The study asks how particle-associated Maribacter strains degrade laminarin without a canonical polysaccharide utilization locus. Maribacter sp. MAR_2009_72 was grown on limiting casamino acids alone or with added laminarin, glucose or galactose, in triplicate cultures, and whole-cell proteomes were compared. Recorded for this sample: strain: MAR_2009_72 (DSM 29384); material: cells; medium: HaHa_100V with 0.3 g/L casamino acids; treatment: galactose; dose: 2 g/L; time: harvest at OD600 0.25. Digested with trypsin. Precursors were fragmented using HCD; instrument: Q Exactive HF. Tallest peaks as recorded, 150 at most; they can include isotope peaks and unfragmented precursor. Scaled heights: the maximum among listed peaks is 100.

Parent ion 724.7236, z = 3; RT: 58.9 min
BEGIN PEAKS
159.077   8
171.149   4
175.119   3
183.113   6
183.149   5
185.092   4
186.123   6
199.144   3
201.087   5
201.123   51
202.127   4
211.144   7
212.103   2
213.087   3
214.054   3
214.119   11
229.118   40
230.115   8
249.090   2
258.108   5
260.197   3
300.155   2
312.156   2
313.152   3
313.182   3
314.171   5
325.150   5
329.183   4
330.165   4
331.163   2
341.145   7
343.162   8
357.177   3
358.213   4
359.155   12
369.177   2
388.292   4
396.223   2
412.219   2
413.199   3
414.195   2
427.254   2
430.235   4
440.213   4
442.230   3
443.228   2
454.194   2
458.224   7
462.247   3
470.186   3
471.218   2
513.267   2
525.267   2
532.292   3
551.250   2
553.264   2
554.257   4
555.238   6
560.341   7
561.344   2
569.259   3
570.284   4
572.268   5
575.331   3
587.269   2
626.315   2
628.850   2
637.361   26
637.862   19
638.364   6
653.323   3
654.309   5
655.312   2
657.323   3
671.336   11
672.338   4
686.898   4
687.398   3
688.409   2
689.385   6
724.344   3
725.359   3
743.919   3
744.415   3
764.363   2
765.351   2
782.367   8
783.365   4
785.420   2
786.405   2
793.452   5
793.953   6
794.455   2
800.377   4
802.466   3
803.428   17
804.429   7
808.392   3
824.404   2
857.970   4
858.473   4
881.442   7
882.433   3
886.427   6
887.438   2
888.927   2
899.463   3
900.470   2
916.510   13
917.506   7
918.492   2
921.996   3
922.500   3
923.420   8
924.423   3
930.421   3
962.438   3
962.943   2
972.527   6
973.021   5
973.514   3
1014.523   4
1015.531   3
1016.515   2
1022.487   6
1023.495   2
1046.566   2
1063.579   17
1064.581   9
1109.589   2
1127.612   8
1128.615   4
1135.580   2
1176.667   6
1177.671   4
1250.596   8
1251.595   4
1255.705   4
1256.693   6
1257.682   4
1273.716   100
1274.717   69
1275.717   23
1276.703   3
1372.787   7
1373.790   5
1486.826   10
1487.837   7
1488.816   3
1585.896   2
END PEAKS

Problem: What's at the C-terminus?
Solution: It is lysine (K).

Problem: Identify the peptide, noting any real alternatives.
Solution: VETGAEVNVPLFINEGDKIK
Probability correct: 99%

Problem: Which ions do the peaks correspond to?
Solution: y2 = 260.20, y3 = 388.29, y5 = 560.34, y6 = 689.39, y7 = 803.43, y8 = 916.51, y9 = 1063.58, y9++ = 532.29, y10 = 1176.67, y11 = 1273.72, y11++ = 637.36, y12 = 1372.79, y12++ = 686.90, y13 = 1486.83, y13++ = 743.92, y14 = 1585.90, y14++ = 793.45, y15++ = 857.97, y17++ = 922.00, y18++ = 972.53, b2 = 229.12, b3 = 330.17, b5 = 458.22, b6 = 587.27, b8 = 800.38, b11 = 1109.59, y7-H2O = 785.42, y7-NH3 = 786.41, y11-H2O = 1255.71, y11-NH3 = 1256.69, y11-NH3++ = 628.85, b3-H2O = 312.16, b4-H2O = 369.18, b5-H2O = 440.21, b6-H2O = 569.26, b8-H2O = 782.37, b9-H2O = 881.44, a2 = 201.12, internal-TG = 159.08, internal-PL-CO = 183.15, internal-VN-CO = 186.12, internal-AE = 201.09, internal-PL = 211.14, internal-TGA-H2O = 212.10, internal-VN = 214.12, internal-TGA = 230.12, internal-GAE = 258.11, internal-AEV = 300.16, internal-EVN-H2O = 325.15, internal-EVN = 343.16, internal-INE = 357.18, internal-PLF = 358.21, internal-ETGA = 359.16, internal-EVNV = 442.23, a2 isotope = 202.13, y5 isotope = 561.34, y11++ isotope = 637.86, y11++ 2nd isotope = 638.36, y12++ isotope = 687.40, y13++ isotope = 744.42, b8-H2O isotope = 783.37, y14++ isotope = 793.95, y14++ 2nd isotope = 794.46, y7 isotope = 804.43, y15++ isotope = 858.47, y8 isotope = 917.51, y17++ isotope = 922.50, y18++ isotope = 973.02, y9 isotope = 1064.58, y10 isotope = 1177.67, y11 isotope = 1274.72, y11 2nd isotope = 1275.72, y12 isotope = 1373.79, y13 isotope = 1487.84

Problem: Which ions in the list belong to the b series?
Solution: b2, b3, b5, b6, b8 and b11.

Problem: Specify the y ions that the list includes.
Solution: y2, y3, y5, y6, y7, y8, y9, y10, y11, y12, y13, y14, y15, y17 and y18.

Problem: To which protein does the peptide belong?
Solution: Elongation factor P (efp, A0A223VAE0, Maribacter cobaltidurans), residues 155 to 174.